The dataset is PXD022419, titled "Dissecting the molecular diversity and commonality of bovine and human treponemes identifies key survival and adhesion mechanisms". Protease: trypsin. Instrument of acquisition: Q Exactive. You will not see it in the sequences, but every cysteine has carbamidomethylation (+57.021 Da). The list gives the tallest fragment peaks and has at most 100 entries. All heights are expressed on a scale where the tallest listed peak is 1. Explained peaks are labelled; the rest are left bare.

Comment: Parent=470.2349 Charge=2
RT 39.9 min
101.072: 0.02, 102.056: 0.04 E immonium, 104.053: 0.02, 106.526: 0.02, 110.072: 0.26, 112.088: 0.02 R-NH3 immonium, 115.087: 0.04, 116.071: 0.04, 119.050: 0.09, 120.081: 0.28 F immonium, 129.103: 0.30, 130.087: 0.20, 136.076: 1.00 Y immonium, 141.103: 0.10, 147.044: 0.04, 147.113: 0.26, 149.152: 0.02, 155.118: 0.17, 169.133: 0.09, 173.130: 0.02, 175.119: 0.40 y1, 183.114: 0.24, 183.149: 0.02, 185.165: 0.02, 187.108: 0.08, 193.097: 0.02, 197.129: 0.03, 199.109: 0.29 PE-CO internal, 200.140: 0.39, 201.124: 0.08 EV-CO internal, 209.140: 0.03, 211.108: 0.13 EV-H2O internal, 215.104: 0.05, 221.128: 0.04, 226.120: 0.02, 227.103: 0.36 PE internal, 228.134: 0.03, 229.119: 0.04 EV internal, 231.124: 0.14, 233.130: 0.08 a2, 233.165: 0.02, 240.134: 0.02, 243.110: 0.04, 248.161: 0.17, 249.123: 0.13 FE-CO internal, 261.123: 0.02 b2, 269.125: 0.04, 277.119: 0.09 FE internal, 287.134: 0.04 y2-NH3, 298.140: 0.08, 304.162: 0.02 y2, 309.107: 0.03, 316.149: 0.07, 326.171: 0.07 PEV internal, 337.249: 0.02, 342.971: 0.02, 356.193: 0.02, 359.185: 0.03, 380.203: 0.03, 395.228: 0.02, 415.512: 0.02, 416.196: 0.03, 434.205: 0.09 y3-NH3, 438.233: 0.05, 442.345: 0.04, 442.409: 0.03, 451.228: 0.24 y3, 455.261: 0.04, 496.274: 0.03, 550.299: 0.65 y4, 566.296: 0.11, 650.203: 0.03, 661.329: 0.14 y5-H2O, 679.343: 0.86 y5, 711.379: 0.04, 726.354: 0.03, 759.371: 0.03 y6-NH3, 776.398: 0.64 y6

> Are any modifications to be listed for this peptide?
No reportable modification.

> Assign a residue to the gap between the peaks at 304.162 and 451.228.
Gap: 147.066 | Match: phenylalanine (F) | Residue mass: 147.068

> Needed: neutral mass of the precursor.
Mass (neutral) 938.455 Da, computed as (m/z − 1.00728) × 2.

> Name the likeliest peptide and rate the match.
1) YPEVFER | almost certain, 99%

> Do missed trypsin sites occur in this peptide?
None.

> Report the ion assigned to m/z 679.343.
The ion y5 gives the peak at m/z 679.343; it corresponds to the last 5 residues (EVFER), charge 1+.

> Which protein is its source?
Alpha-mannosidase (FUT82_03790, A0AAE6ISU0, Treponema phagedenis), residues 293 to 299 (not unique: other genes encoding it, 1).